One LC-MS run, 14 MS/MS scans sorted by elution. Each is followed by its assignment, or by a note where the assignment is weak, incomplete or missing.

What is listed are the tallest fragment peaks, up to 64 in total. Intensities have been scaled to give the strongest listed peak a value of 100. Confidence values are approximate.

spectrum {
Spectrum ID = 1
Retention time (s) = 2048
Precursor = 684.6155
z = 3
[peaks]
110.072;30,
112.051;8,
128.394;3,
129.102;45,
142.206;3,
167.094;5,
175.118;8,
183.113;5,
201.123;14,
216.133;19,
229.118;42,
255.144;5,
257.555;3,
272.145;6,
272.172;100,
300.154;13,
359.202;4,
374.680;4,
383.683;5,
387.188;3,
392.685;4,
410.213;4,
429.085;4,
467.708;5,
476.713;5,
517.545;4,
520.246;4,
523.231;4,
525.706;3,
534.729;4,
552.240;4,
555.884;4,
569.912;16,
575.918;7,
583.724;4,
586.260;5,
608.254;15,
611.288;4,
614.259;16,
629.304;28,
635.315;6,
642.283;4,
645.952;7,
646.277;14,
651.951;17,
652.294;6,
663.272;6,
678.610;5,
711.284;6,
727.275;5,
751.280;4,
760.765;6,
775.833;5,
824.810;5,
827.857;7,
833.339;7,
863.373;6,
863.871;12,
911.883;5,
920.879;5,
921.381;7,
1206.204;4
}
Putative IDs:
- IDASKNEEDEGHSNSS[Phospho]PR (tentative, 45%)
- IDASKNEEDEGHS[Phospho]NSSPR (doubtful, 30%)
- IDASKNEEDEGHSNS[Phospho]SPR (doubtful, 25%)
Protein's organism: Homo sapiens
Observed mass: 2050.825 Da
Peak assignments, taking the likeliest candidate: {"110.072": "imm. H", "175.118": "y1+", "201.123": "a2+", "216.133": "SK internal", "229.118": "b2+", "255.144": "y2-NH3+", "272.172": "y2+", "300.154": "b3+", "383.683": "y7-H3PO4++", "387.188": "b4+", "476.713": "y9-H3PO4++", "525.706": "y9++", "629.304": "y6-H3PO4+", "651.951": "p-H3PO4+++", "678.610": "p-H2O+++", "727.275": "y6+", "760.765": "y13-NH3++", "824.810": "y14-NH3++", "827.857": "y15-H3PO4++", "833.339": "y14++", "863.373": "y16-H3PO4++", "920.879": "y17-H3PO4++", "921.381": "y17-H3PO4++ M+1"}

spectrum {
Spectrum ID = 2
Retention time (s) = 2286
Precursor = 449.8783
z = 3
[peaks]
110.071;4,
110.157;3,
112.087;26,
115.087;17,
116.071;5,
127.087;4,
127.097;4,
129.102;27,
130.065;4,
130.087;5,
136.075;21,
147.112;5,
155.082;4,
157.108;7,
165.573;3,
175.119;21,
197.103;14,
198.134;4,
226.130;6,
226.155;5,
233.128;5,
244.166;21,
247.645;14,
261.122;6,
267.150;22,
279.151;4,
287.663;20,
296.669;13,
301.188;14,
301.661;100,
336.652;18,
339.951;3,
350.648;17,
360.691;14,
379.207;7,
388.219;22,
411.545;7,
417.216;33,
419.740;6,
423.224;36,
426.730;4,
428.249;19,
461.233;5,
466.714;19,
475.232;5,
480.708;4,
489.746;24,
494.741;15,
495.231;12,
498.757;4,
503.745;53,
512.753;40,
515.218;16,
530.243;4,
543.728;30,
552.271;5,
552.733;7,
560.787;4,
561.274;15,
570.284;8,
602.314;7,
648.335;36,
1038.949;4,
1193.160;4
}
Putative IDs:
- GRYRS[Phospho]PYSGPK (confident, 99%)
Error: -0.1 ppm
Intensity explained: 56%
Bonds covered: 6 of 10
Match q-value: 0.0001
Protein's organism: Homo sapiens
Observed mass: 1346.613 Da
Peak assignments: {"112.087": "imm. R-NH3", "127.087": "GP-CO internal", "129.102": "y1-H2O+", "130.087": "y1-NH3+", "136.075": "imm. Y", "147.112": "y1+", "155.082": "GP internal", "197.103": "b2-NH3+", "226.155": "y2-H2O+", "233.128": "PY-CO internal", "244.166": "y2+", "261.122": "PY internal", "267.150": "b4++", "301.188": "y3+", "301.661": "b5-H3PO4++", "350.648": "b5++", "388.219": "y4+", "417.216": "p-H3PO4+++", "475.232": "b8-H3PO4++", "480.708": "b7++", "503.745": "b9-H3PO4++", "515.218": "b8-H2O++", "543.728": "b9-H2O++", "552.271": "b10-H3PO4++", "552.733": "b9++", "602.314": "b5-H3PO4+", "648.335": "y6+"}

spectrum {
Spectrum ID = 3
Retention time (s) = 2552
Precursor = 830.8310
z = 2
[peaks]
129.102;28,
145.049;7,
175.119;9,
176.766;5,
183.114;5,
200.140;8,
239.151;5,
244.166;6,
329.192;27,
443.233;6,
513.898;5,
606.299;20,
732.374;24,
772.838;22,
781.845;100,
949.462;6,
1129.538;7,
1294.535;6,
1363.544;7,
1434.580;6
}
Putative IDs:
- KAS[Phospho]GSENEGDYNPGR (leaning, 80%)
- KASGS[Phospho]ENEGDYNPGR (doubtful, 15%)
Protein's organism: Homo sapiens
Observed mass: 1659.647 Da
Peak assignments, taking the likeliest candidate: {"175.119": "y1+", "183.114": "b2-NH3+", "200.140": "b2+", "329.192": "y3+", "443.233": "y4+", "606.299": "y5+", "781.845": "p-H3PO4++", "1294.535": "y12+", "1363.544": "y13-H3PO4+", "1434.580": "y14-H3PO4+"}

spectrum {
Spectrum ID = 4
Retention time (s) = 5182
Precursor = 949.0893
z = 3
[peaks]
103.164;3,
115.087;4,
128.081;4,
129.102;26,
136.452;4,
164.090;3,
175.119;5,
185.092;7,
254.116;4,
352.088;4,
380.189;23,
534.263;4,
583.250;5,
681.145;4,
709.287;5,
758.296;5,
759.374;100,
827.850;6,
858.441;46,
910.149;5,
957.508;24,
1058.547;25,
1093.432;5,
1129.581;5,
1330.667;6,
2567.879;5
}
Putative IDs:
- SPS[Phospho]PGPNHTSNSSNASNATVVPQNSSAR (leaning, 80%)
Observed mass: 2844.246 Da
Peak assignments: {"175.119": "y1+", "185.092": "b2+", "254.116": "b3-H3PO4+", "352.088": "b3+", "380.189": "y7++", "534.263": "y5+", "758.296": "b15++", "759.374": "y7+", "858.441": "y8+", "957.508": "y9+", "1058.547": "y10+", "1129.581": "y11+", "1330.667": "y13+"}

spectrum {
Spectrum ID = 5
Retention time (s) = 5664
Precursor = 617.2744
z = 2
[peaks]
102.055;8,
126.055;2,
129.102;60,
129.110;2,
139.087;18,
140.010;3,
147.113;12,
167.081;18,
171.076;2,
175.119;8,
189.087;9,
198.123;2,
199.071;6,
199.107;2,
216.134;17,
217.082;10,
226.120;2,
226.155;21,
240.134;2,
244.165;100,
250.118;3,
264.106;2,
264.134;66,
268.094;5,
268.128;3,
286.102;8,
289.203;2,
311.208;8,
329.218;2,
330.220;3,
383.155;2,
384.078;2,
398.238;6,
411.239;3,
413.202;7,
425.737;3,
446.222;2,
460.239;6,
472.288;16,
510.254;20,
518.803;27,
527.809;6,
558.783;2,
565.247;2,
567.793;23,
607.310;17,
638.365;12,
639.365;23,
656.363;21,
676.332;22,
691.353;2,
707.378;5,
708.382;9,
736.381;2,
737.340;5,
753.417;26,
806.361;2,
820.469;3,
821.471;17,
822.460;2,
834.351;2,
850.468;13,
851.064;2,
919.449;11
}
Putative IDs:
- SES[Phospho]PPPLSDPK (confident, 98%)
Error: +1.3 ppm
Intensity explained: 48%
Bonds covered: 7 of 10
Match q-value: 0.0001
Protein's organism: Homo sapiens
Observed mass: 1232.534 Da
Peak assignments: {"102.055": "imm. E", "129.102": "y1-H2O+", "147.113": "y1+", "189.087": "a2+", "199.071": "b2-H2O+", "217.082": "b2+", "226.155": "y2-H2O+", "244.165": "y2+", "286.102": "b3-H3PO4+", "383.155": "b4-H3PO4+", "384.078": "b3+", "413.202": "PLSD internal", "425.737": "y8++", "446.222": "y4+", "510.254": "PPLSD internal", "565.247": "y10-NH3++", "607.310": "PPPLSD internal", "656.363": "y6+", "736.381": "y7-NH3+", "753.417": "y7+", "850.468": "y8+"}

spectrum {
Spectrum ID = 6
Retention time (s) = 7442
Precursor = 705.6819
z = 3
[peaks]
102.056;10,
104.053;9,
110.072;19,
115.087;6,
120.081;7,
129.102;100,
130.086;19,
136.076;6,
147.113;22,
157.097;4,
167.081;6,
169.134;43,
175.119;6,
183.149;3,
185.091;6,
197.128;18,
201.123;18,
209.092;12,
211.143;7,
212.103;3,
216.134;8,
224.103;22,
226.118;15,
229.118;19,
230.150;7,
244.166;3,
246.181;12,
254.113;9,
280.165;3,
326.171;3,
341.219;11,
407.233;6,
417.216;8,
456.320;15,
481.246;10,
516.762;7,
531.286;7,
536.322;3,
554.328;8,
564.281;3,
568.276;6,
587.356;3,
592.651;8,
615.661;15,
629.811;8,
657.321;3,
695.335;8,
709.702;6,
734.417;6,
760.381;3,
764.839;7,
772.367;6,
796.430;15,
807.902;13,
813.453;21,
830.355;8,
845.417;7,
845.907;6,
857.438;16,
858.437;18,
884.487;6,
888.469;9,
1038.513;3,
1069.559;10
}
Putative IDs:
- ATS[Phospho]PSKSVAHGQAPEMPLVK (leaning, 70%)
- AT[Phospho]SPSKSVAHGQAPEMPLVK (doubtful, 15%)
Protein's organism: Homo sapiens
Observed mass: 2114.024 Da
Peak assignments, taking the likeliest candidate: {"102.056": "imm. E", "104.053": "imm. M", "110.072": "imm. H", "129.102": "y1-H2O+", "130.086": "y1-NH3+", "147.113": "y1+", "246.181": "y2+", "407.233": "y7++", "456.320": "y4+", "568.276": "PEMPL internal", "587.356": "y5+", "592.651": "y17+++", "764.839": "b15++", "796.430": "y15++", "813.453": "y7+", "830.355": "b16++", "884.487": "y8+", "888.469": "y17++", "1069.559": "y10+"}

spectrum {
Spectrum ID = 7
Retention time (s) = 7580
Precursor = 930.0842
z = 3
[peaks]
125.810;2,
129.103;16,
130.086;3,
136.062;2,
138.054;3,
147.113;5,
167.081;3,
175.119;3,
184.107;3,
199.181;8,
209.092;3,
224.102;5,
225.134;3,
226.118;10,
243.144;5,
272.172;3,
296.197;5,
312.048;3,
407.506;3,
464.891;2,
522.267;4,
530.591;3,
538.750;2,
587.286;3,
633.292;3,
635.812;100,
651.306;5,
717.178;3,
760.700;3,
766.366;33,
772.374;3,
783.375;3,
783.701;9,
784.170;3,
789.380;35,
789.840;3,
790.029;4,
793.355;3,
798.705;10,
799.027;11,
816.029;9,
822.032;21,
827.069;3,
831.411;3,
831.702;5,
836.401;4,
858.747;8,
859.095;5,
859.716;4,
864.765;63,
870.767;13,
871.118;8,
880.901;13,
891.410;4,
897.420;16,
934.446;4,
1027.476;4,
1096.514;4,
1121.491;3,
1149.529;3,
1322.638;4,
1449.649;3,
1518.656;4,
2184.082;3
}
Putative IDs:
- IIS[Phospho]PGSSTPSSTRS[Phospho]PPPGRDESYPR (leaning, 65%)
- IIS[Phospho]PGSSTPSS[Phospho]TRSPPPGRDESYPR (doubtful, 5%)
Observed mass: 2787.231 Da
Peak assignments, taking the likeliest candidate: {"175.119": "y1+", "199.181": "a2+", "272.172": "y2+", "296.197": "b3-H3PO4+", "522.267": "y4+", "587.286": "y10++", "635.812": "y11++", "651.306": "y5+", "799.027": "y22+++", "891.410": "y15++", "897.420": "p-H3PO4+++"}

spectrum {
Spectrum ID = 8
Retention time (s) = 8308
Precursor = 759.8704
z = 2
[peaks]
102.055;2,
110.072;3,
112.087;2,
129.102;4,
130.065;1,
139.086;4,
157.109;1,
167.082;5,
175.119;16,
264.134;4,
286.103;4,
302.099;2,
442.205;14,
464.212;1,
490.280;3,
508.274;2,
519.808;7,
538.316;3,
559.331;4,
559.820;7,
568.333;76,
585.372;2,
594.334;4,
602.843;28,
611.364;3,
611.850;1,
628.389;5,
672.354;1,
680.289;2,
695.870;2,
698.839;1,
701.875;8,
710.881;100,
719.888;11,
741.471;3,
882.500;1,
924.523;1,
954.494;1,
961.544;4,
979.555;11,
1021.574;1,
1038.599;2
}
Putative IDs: no reliable match
Observed mass: 1517.726 Da

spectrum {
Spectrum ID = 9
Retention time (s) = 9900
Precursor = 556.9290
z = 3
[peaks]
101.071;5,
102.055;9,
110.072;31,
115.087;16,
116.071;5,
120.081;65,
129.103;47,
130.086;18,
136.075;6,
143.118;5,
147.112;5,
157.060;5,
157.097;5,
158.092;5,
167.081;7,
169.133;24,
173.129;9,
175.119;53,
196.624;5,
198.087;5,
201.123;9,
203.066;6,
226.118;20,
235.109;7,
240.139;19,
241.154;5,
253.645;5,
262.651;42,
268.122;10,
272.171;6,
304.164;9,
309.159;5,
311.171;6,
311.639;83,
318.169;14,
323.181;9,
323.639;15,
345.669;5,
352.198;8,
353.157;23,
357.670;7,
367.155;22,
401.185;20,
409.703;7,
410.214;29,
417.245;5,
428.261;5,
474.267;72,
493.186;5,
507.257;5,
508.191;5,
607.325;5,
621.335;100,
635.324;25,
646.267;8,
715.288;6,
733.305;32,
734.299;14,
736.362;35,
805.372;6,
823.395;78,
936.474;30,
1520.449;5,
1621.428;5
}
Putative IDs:
- S[Phospho]PRSPQLSDFGLER (leaning, 80%)
- SPRS[Phospho]PQLSDFGLER (doubtful, 20%)
Protein's organism: Homo sapiens
Observed mass: 1667.765 Da
Peak assignments, taking the likeliest candidate: {"101.071": "imm. Q", "102.055": "imm. E", "120.081": "imm. F", "158.092": "y1-NH3+", "167.081": "b2-H3PO4+", "173.129": "LS-CO internal", "175.119": "y1+", "201.123": "LS internal", "203.066": "SD internal", "226.118": "PQ internal", "304.164": "y2+", "311.171": "y5++", "318.169": "b6-H3PO4++", "323.181": "b3-H3PO4+", "367.155": "b6++", "410.214": "b4-H3PO4+", "417.245": "y3+", "474.267": "y4+", "508.191": "b4+", "621.335": "y5+", "635.324": "b6-H3PO4+", "715.288": "b6-H2O+", "733.305": "b6+", "736.362": "y6+", "823.395": "y7+", "936.474": "y8+"}

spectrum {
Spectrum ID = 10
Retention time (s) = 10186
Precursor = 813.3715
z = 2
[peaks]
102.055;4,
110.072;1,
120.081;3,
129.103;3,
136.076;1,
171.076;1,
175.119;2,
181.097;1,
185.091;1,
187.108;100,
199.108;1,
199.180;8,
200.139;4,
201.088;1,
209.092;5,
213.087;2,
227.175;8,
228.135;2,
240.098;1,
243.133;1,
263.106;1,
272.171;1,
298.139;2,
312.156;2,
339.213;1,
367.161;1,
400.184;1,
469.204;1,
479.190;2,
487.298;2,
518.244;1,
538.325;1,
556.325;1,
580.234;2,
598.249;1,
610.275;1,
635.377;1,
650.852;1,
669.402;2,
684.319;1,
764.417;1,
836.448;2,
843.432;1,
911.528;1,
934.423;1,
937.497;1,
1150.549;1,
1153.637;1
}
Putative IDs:
- LIIES[Phospho]PSNTSSTEPA (tentative, 60%)
- LIIESPS[Phospho]NTSSTEPA (doubtful, 25%)
Protein's organism: Homo sapiens
Observed mass: 1624.728 Da
Peak assignments, taking the likeliest candidate: {"102.055": "imm. E", "185.091": "PS internal", "187.108": "y2+", "199.180": "a2+", "227.175": "b2+", "243.133": "IE internal", "298.139": "y3-H2O+", "400.184": "PSNT internal", "538.325": "b5-H3PO4+", "635.377": "b6-H3PO4+", "836.448": "b8-H3PO4+", "934.423": "b8+", "937.497": "b9-H3PO4+"}

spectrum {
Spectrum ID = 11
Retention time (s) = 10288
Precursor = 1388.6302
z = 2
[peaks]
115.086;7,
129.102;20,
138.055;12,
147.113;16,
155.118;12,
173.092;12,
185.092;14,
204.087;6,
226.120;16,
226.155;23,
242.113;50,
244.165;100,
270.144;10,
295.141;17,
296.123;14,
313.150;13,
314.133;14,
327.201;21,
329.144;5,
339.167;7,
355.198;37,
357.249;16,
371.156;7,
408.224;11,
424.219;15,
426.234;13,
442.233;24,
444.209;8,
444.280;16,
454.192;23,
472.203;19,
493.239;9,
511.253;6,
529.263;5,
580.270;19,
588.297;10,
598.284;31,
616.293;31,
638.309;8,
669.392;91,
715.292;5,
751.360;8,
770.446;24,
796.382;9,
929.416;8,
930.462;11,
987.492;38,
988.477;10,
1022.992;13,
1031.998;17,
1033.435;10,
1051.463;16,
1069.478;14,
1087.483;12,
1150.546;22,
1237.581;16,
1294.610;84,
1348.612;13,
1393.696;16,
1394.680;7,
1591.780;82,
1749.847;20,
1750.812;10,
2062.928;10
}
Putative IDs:
- TASISSS[Phospho]PSEGTPTVGSYGC[Carbamidomethyl]TPQSLPK (tentative, 50%)
- TAS[Phospho]ISSSPSEGTPTVGSYGC[Carbamidomethyl]TPQSLPK (doubtful, 25%)
- TASISS[Phospho]SPSEGTPTVGSYGC[Carbamidomethyl]TPQSLPK (doubtful, 10%)
- TASIS[Phospho]SSPSEGTPTVGSYGC[Carbamidomethyl]TPQSLPK (doubtful, 10%)
Protein's organism: Homo sapiens
Observed mass: 2775.246 Da
Peak assignments, taking the likeliest candidate: {"129.102": "y1-H2O+", "147.113": "y1+", "173.092": "b2+", "185.092": "PS internal", "226.120": "PQ internal", "226.155": "y2-H2O+", "242.113": "b3-H2O+", "244.165": "y2+", "295.141": "PQS-H2O internal", "296.123": "PSE-H2O internal", "313.150": "PQS internal", "314.133": "PSE internal", "355.198": "b4-H2O+", "357.249": "y3+", "371.156": "PSEG internal", "426.234": "PQSL internal", "442.233": "b5-H2O+", "444.280": "y4+", "472.203": "PSEGT internal", "529.263": "b6-H2O+", "616.293": "b7-H3PO4+", "669.392": "y6+", "770.446": "y7+", "929.416": "b10-H3PO4+", "930.462": "y8+", "987.492": "y9+", "1022.992": "y20-H2O++", "1031.998": "y20++", "1087.483": "b12-H3PO4+", "1150.546": "y10+", "1237.581": "y11+", "1294.610": "y12+", "1591.780": "y15+", "1749.847": "y17+"}

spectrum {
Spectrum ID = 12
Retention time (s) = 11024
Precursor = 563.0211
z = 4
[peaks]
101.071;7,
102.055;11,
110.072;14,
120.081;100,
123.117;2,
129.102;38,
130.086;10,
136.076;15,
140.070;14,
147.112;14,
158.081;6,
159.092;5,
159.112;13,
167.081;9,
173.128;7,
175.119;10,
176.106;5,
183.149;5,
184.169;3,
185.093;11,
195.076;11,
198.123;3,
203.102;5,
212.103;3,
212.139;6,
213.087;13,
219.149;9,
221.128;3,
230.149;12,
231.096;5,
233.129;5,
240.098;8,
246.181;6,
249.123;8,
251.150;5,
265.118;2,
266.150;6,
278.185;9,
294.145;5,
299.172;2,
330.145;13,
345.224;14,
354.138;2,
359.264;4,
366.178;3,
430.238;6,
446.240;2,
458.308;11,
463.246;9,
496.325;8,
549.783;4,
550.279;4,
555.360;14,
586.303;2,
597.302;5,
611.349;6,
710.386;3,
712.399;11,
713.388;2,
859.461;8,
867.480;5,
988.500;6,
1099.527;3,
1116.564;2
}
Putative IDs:
- ETVFTKS[Phospho]PYQEFTDHLVK (leaning, 80%)
- ETVFT[Phospho]KSPYQEFTDHLVK (doubtful, 15%)
Protein's organism: Homo sapiens
Observed mass: 2248.055 Da
Peak assignments, taking the likeliest candidate: {"101.071": "imm. Q", "102.055": "a1+", "110.072": "imm. H", "120.081": "imm. F", "129.102": "y1-H2O+", "130.086": "y1-NH3+", "136.076": "imm. Y", "147.112": "y1+", "203.102": "a2+", "212.139": "TK-H2O internal", "213.087": "b2-H2O+", "221.128": "FT-CO internal", "230.149": "TK internal", "231.096": "b2+", "246.181": "y2+", "249.123": "FT internal", "251.150": "HL internal", "354.138": "TDH internal", "359.264": "y3+", "366.178": "DHL internal", "430.238": "y7++", "496.325": "y4+", "549.783": "y9-H2O++", "550.279": "y9-NH3++", "611.349": "y5+", "712.399": "y6+", "859.461": "y7+", "988.500": "y8+", "1099.527": "y9-NH3+", "1116.564": "y9+"}

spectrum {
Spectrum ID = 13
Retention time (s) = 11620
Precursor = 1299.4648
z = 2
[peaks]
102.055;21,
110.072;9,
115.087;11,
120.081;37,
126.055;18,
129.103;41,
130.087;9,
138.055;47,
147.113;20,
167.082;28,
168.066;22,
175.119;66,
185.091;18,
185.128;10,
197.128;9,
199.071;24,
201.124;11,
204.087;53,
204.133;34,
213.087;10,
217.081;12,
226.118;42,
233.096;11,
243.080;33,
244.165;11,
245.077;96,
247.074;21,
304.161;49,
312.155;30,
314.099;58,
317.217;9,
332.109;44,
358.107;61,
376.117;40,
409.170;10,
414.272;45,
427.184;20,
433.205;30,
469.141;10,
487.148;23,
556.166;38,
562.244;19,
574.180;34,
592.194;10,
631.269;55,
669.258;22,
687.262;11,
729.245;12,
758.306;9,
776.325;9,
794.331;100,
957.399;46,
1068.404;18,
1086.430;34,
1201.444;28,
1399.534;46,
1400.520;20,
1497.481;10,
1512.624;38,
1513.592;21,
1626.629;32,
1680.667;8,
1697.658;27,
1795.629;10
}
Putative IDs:
- EMDESLANLS[Phospho]EDEYYS[Phospho]EEER (confident, 99%)
Error: +2.8 ppm
Intensity explained: 43%
Bonds covered: 8 of 19
Protein's organism: Homo sapiens
Observed mass: 2596.915 Da
Peak assignments: {"102.055": "a1+", "175.119": "y1+", "233.096": "a2+", "243.080": "b2-H2O+", "304.161": "y2+", "314.099": "DES-H2O internal", "332.109": "DES internal", "358.107": "b3-H2O+", "376.117": "b3+", "433.205": "y3+", "487.148": "b4-H2O+", "562.244": "y4+", "574.180": "b5-H2O+", "592.194": "b5+", "631.269": "y5-H3PO4+", "687.262": "b6-H2O+", "729.245": "y5+", "758.306": "b7-H2O+", "776.325": "b7+", "794.331": "y6-H3PO4+", "957.399": "y7-H3PO4+", "1086.430": "y8-H3PO4+"}

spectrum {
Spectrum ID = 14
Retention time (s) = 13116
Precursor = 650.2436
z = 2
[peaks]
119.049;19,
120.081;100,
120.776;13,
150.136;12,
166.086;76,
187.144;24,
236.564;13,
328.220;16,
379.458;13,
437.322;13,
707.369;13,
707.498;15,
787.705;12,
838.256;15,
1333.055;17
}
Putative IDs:
- TLLLS[Phospho]S[Phospho]DDEF (tentative, 55%)
Observed mass: 1298.473 Da
Peak assignments: {"120.081": "imm. F", "166.086": "y1+", "187.144": "a2+", "328.220": "b3+"}

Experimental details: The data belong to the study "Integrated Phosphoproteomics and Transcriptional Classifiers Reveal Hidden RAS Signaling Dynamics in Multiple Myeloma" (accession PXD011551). Derived from Homo sapiens. Experimental condition: health: multiple myeloma; strain: AMO-1; extract: phosphopeptide enrichment (Fe3+-IMAC). Digestion: trypsin. Spectra from Q Exactive Plus, fragmentation method HCD.